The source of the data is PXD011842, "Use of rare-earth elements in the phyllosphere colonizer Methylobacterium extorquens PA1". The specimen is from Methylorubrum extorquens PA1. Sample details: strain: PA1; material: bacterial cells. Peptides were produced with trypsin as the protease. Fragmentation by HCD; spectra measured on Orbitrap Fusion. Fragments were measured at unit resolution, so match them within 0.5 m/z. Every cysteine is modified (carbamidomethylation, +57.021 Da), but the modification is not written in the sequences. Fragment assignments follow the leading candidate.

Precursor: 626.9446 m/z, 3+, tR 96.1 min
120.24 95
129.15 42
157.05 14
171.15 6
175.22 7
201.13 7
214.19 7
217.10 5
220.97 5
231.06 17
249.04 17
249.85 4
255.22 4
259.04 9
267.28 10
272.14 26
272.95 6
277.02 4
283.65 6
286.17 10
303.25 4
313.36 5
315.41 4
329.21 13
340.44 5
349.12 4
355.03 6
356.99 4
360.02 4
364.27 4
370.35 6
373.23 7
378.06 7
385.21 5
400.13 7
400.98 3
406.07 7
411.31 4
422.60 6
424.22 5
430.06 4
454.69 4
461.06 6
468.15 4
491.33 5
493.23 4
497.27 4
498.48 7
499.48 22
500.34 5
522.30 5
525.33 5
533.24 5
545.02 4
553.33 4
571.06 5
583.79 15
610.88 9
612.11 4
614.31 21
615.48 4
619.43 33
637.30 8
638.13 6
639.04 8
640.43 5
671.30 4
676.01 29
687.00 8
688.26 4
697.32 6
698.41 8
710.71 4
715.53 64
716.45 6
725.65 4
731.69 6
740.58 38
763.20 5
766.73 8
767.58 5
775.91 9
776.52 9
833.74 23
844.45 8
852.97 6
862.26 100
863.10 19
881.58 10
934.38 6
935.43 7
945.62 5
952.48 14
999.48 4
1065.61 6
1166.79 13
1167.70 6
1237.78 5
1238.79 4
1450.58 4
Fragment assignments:
y1 +R	175.22
y2 +P	272.14
y3 +L	385.21
y4 +N	499.48
y5 +D	614.31
y6 +T	715.53
y7 +F	862.26
b2 +EF	277.02
b3 +F	424.22
b4++ +F	286.17
y1-H2O	157.05
y6-H2O	697.32
b2-H2O	259.04
b4-H2O	553.33
a2	249.04
F immonium	120.24
y4 isotope	500.34
y5 isotope	615.48
y6 isotope	716.45
y7 isotope	863.10
First choice: EFFFDDDTFTDNLPR
Chance of being right: 99%
Alternative assignments: none
Molecular formula: C86H115N19O29; Cleavages seen: 10 of 14; From protein: Hopanoid biosynthesis associated radical SAM protein HpnJ (hpnJ, A0A1S1P5S0); Residues: 248-262; Measured neutral mass: 1877.812 Da; Residues whose order the peaks leave open: E1-F2, D5-T8